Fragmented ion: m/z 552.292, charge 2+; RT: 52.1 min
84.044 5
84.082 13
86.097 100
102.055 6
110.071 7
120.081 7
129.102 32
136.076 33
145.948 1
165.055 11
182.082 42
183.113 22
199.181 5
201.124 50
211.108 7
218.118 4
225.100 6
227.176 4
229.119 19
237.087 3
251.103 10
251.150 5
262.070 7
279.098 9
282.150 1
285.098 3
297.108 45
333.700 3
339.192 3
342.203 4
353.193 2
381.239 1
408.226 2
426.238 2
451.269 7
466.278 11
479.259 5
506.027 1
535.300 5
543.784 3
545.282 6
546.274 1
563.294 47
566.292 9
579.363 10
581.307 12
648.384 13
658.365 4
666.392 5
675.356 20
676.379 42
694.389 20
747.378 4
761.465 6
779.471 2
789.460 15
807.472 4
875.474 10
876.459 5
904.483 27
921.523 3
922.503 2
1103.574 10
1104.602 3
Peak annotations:
182.082	y1 +Y
297.108	y2 +D
747.378	y6
875.474	y7 +K
229.119	b2 +EV
581.307	b5 +KSH
694.389	b6 +L
807.472	b7 +L
922.503	b8 +D
279.098	y2-H2O
479.259	y8-NH3(2+)
211.108	b2-H2O
426.238	b4-H2O
563.294	b5-H2O
282.150	b5-H2O(2+)
676.379	b6-H2O
789.460	b7-H2O
904.483	b8-H2O
102.055	a1
201.124	a2
666.392	a6
543.784	precursor-NH3(2+)
1103.574	precursor
199.181	internal LL-CO
225.100	internal SH
227.176	internal LL
251.150	internal HL
342.203	internal LLD
353.193	internal KSH
451.269	internal SHLL
466.278	internal KSHL
84.044	E-H2O immonium
84.082	K-NH3 immonium
86.097	L/I immonium
110.071	H immonium
136.076	Y immonium
Possible identities:
  EVKSHLLDY (very high)
Modified residues: none
Calculated monoisotopic mass: 1102.5659 Da
Intensity explained: 75%
Bonds covered: 6 of 8
Precursor neutral mass: 1102.569 Da

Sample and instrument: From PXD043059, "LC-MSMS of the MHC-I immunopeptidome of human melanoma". Material from Homo sapiens was analysed. Conditions of this sample: extract: MHC class I immunoprecipitated peptides. Protease digestion: not performed. These spectra were measured on orbitrap.